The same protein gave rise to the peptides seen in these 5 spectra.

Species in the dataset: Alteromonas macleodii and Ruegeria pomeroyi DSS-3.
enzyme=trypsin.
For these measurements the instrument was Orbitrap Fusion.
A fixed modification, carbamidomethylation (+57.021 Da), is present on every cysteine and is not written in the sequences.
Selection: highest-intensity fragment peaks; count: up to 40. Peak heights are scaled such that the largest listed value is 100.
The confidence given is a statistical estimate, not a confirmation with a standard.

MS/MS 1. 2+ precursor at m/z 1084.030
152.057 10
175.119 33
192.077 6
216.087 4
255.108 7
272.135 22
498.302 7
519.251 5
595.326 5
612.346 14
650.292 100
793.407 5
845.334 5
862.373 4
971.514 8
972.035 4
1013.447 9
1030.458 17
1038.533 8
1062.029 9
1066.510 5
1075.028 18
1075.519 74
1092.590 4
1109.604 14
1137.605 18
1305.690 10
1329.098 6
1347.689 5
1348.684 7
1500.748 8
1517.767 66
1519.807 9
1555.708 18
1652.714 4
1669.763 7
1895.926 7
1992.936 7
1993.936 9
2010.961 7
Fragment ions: 175.12 -> y1+ +R, 519.25 -> y5+, 650.29 -> y6+ +M, 862.37 -> y8+ +PD, 1030.46 -> y10+ +PA, 1555.71 -> y15+, 1669.76 -> y16+ +N, 1895.93 -> y18+ +LI, 2010.96 -> y19+ +D, 272.14 -> b2+ +RD, 498.30 -> b4+ +LI, 612.35 -> b5+ +N, 1038.53 -> b9+, 1137.61 -> b10+ +V, 1305.69 -> b12+ +PA, 1517.77 -> b14+ +PD, 1992.94 -> b19+, 1993.94 -> y19-NH3+, 255.11 -> b2-NH3+, 1500.75 -> b14-NH3+, 1109.60 -> a10+, 1075.03 -> p-H2O++, 1075.52 -> p-NH3++
Candidate peptides:
1. RDLINPSQNVPAPDMGTGER, 99%

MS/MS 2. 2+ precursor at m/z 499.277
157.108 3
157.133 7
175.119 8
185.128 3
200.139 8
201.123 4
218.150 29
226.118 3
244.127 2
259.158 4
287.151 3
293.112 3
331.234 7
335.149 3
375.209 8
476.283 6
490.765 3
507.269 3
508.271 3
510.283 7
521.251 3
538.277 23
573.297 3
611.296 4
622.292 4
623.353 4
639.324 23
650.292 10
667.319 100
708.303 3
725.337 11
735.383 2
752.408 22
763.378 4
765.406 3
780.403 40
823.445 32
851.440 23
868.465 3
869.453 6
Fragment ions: 218.15 -> y2+ +AK, 331.23 -> y3+ +L, 375.21 -> b3+ +RFA, 538.28 -> b4+ +Y, 667.32 -> b5+ +E, 780.40 -> b6+ +L, 851.44 -> b7+ +A, 200.14 -> y2-H2O+, 201.12 -> y2-NH3+, 287.15 -> b2-NH3+, 521.25 -> b4-NH3+, 650.29 -> b5-NH3+, 763.38 -> b6-NH3+, 510.28 -> a4+, 639.32 -> a5+, 752.41 -> a6+, 823.45 -> a7+, 490.77 -> p-NH3++, 157.13 -> int. LA-CO, 185.13 -> int. LA, 293.11 -> int. YE
Candidate peptides:
1. RFAYELAK, 99%

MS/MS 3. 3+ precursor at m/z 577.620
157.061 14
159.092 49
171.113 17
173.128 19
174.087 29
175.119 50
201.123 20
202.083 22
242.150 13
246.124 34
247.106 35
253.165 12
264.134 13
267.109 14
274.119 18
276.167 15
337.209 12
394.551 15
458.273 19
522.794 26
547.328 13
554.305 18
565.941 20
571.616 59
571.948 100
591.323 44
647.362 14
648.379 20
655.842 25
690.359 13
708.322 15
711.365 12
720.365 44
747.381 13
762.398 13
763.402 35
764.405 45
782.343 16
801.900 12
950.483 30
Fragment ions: 175.12 -> y1+ +R, 337.21 -> y5++, 458.27 -> y7++ +LE, 522.79 -> y8++ +E, 591.32 -> y9++ +H, 655.84 -> y10++ +E, 720.37 -> y11++ +E, 801.90 -> y12++ +Y, 711.37 -> y11-H2O++, 274.12 -> b2-H2O+, 264.13 -> a2+, 571.62 -> p-H2O+++, 571.95 -> p-NH3+++, 242.15 -> int. QI, 267.11 -> int. EH
Candidate peptides:
1. QYEEHELEQITRR, 99%

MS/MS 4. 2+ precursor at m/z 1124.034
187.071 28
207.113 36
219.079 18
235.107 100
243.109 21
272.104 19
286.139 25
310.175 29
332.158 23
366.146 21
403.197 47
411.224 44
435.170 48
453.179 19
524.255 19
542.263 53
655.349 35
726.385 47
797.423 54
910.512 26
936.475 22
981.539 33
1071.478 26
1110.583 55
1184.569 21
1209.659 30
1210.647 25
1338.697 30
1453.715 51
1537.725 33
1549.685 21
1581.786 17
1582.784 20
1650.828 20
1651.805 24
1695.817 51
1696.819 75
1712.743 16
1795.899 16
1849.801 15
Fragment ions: 310.18 -> y2+ +YK, 411.22 -> y3+ +T, 542.26 -> y4+ +M, 655.35 -> y5+ +L, 726.39 -> y6+ +A, 797.42 -> y7+ +A, 910.51 -> y8+ +L, 981.54 -> y9+ +A, 1110.58 -> y10+ +E, 1209.66 -> y11+ +V, 1338.70 -> y12+ +E, 1453.72 -> y13+ +D, 1581.79 -> y14+ +Q, 1695.82 -> y15+ +N, 235.11 -> b2+ +YA, 366.15 -> b3+ +M, 453.18 -> b4+ +S, 524.26 -> y4-H2O+, 435.17 -> b4-H2O+, 207.11 -> a2+, 219.08 -> int. MS, 243.11 -> int. NQ, 1582.78 -> y14+ isotope, 1696.82 -> y15+ isotope
Candidate peptides:
1. YAMSVNQDEVEALAALMTYK, 99%
Looks chimeric with: DAVAGSNMNEGGSYGIHYSYDLGGGASFEAGYR/3 at m/z 1124.82, with 187.07 -> b2+, 286.14 -> b3+, 1071.48 -> y11+, 1184.57 -> y12+, 1549.69 -> y15+, 1712.74 -> y16+, 1849.80 -> y17+

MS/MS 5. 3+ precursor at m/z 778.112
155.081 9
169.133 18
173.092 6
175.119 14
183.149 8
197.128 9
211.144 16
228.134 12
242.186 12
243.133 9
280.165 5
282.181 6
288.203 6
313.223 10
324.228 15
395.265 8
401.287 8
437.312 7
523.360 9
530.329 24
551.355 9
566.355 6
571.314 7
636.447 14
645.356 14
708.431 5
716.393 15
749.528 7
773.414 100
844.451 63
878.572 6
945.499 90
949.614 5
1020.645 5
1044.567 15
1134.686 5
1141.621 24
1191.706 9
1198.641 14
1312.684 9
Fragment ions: 175.12 -> y1+ +R, 288.20 -> y2+ +L, 401.29 -> y3+ +I, 530.33 -> y4+ +E, 645.36 -> y5+ +D, 716.39 -> y6+ +A, 773.41 -> y7+ +G, 844.45 -> y8+ +A, 945.50 -> y9+ +T, 1044.57 -> y10+ +V, 1141.62 -> y11+ +P, 571.31 -> y11++, 1198.64 -> y12+ +G, 1312.68 -> y13+ +N, 242.19 -> b2+ +IK, 313.22 -> b3+ +A, 523.36 -> b5+ +PL, 636.45 -> b6+ +I, 749.53 -> b7+ +I, 878.57 -> b8+ +E, 949.61 -> b9+ +A, 1020.65 -> b10+ +A, 1134.69 -> b11+ +N, 1191.71 -> b12+ +G, 197.13 -> b4-NH3++, 155.08 -> int. GP, 173.09 -> int. TA, 183.15 -> int. PL-CO, 211.14 -> int. PL, 243.13 -> int. IE, 282.18 -> int. APL, 324.23 -> int. PLI, 395.27 -> int. APLI, 437.31 -> int. PLII, 566.36 -> int. PLIIE
Candidate peptides:
1. IKAPLIIEAANGPVTAGADEILR, 99%

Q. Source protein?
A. Glutamate dehydrogenase (SPO1743, Q5LSM4, Ruegeria pomeroyi).

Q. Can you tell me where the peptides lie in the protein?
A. YAMSVNQDEVEALAALMTYK (76-95), QYEEHELEQITRR (116-128), RFAYELAK (128-135), RDLINPSQNVPAPDMGTGER (136-155), IKAPLIIEAANGPVTAGADEILR (322-344).

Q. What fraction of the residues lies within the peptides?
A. Out of 476 residues, 83; that is 17%.